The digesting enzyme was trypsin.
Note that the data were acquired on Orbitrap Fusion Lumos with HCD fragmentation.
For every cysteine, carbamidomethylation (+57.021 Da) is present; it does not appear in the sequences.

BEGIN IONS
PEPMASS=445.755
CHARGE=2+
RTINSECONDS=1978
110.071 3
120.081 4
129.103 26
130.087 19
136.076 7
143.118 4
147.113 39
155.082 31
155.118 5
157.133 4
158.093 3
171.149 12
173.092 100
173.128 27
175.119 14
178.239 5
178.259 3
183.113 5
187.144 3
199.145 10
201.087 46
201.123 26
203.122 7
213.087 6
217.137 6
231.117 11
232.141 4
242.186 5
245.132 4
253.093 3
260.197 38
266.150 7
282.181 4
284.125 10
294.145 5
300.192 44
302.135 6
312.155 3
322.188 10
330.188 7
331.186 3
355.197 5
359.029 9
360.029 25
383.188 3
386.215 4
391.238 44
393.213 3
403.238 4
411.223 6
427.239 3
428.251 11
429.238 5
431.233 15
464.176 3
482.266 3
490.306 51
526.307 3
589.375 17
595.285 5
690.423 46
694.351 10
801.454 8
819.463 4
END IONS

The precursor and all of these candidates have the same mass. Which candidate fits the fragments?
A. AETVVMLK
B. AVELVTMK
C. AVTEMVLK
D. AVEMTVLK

Result: A, AETVVMLK.

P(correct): 0.99
Matched peaks: 129.103 y1-H2O; 130.087 y1-NH3; 147.113 y1; 171.149 int. VV-CO; 173.092 a2; 173.128 int. TV-CO; 183.113 int. TV-H2O; 199.145 int. VV; 201.087 b2; 201.123 int. TV; 203.122 int. VM-CO; 217.137 int. ML-CO; 231.117 int. VM; 242.186 y2-H2O; 245.132 int. ML; 260.197 y2; 282.181 int. TVV-H2O; 284.125 b3-H2O; 300.192 int. TVV; 302.135 b3; 330.188 int. VVM; 391.238 y3; 429.238 int. ETVV; 431.233 int. TVVM; 482.266 b5-H2O; 490.306 y4; 589.375 y5; 690.423 y6; 801.454 y7-H2O; 819.463 y7